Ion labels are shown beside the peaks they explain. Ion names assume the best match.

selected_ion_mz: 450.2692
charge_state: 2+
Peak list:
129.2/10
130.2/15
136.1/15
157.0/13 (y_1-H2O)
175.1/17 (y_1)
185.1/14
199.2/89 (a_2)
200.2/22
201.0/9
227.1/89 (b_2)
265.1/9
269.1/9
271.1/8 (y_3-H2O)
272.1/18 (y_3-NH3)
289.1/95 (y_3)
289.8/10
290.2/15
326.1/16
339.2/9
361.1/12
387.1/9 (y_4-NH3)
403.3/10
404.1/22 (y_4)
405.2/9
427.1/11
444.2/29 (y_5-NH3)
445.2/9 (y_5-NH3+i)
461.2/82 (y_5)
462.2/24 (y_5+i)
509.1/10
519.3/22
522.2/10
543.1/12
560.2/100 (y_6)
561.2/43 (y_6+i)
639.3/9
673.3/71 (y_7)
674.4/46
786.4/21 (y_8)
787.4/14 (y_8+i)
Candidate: ILIVGN(deam)GGR (almost certain, 98%)
PTMs: deamidation on N6
Bond coverage: 7 of 8
Protein match: Phosphoribosylamine--glycine ligase (purD, Q115R3)
Measured neutral mass: 898.524 Da
Stretches of unproven order: none

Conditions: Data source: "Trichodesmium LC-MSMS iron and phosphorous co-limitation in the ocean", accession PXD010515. Sample organism: Trichodesmium erythraeum IMS101. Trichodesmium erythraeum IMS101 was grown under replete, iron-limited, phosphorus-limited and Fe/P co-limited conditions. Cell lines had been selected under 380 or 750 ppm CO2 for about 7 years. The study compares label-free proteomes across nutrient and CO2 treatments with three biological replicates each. Recorded for this sample: strain: IMS101. Digestion of the proteins employed trypsin. Measured on Orbitrap Fusion. Expect fragment mass errors of up to 0.5 m/z.